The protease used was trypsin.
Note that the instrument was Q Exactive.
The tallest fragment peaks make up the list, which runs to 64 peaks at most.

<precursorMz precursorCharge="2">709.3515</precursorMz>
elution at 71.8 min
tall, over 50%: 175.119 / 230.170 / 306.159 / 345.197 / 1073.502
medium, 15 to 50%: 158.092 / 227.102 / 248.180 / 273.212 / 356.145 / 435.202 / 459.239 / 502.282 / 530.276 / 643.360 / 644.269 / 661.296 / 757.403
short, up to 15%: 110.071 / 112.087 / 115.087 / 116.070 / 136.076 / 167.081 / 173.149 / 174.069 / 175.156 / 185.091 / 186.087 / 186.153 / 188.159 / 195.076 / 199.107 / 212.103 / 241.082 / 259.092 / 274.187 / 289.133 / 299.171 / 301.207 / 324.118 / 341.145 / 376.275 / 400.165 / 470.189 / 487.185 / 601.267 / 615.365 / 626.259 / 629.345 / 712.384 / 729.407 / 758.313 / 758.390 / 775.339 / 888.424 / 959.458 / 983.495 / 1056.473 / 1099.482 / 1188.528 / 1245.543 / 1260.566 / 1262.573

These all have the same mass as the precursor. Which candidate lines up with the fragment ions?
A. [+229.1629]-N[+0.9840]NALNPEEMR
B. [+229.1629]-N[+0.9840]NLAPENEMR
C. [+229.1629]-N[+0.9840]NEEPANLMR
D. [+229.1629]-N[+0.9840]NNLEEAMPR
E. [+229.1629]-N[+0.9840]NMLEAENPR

A, namely [+229.1629]-N[+0.9840]NALNPEEMR. Matches (b and y ions) = 14 for A, 10 for B, 6 for C, 5 for D and 5 for E.

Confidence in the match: 99%
Assigned peaks: 112.087 imm R-NH3, 158.092 y1-NH3, 175.119 y1, 186.087 internal NA, 199.107 internal PE-CO, 212.103 internal NP, 227.102 internal PE, 230.170 tag ion, 241.082 internal EE-H2O, 259.092 internal EE, 289.133 y2-NH3, 299.171 internal NAL, 306.159 y2, 341.145 internal NPE, 345.197 b1, 356.145 internal PEE, 435.202 y3, 459.239 b2, 470.189 internal NPEE, 487.185 internal PEEM, 502.282 a3, 530.276 b3, 615.365 a4, 643.360 b4, 644.269 y5-NH3, 661.296 y5, 729.407 a5, 757.403 b5, 758.313 y6-NH3, 775.339 y6, 888.424 y7, 959.458 y8, 983.495 b7, 1056.473 y9-NH3, 1073.502 y9